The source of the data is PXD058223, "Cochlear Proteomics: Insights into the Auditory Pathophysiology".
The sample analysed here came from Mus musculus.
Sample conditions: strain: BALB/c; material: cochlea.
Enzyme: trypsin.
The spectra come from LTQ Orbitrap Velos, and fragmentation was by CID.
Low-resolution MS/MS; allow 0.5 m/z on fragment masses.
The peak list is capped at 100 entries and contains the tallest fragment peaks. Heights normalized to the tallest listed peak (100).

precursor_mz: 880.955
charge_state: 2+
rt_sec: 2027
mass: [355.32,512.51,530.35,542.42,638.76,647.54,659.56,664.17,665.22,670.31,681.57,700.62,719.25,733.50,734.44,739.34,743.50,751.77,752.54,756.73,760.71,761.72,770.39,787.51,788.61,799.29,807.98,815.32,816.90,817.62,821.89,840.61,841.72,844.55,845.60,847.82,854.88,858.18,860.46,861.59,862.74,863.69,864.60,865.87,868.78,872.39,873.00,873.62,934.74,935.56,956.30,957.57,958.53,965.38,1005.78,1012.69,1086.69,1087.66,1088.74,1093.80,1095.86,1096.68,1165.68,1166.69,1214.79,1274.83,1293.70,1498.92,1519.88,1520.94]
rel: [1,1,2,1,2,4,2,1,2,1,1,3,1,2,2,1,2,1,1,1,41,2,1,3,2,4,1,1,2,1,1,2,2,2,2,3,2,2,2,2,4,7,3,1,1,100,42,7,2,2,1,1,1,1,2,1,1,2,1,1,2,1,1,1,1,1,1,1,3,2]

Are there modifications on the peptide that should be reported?
Yes, specifically carbamidomethylation on C6.

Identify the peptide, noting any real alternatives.
QLPEQC[Carbamidomethyl]AFKEQGVVK
Confidence in the match: near certain, 99%

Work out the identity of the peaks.
precursor-H2O 2+ at 872.39, y13 2+ at 760.71, y11 2+ at 647.54, y13 at 1519.88, y7 at 787.51, y13 isotope at 1520.94, y14 2+ at 816.90, y8 at 934.74, y8 isotope at 935.56

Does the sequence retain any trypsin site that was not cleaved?
1, on the C-terminal side of K9.

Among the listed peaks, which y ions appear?
y7, y8, y11, y13 and y14.

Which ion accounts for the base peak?
The peak at m/z 872.39 belongs to precursor-H2O 2+, i.e. the whole peptide after loss of water.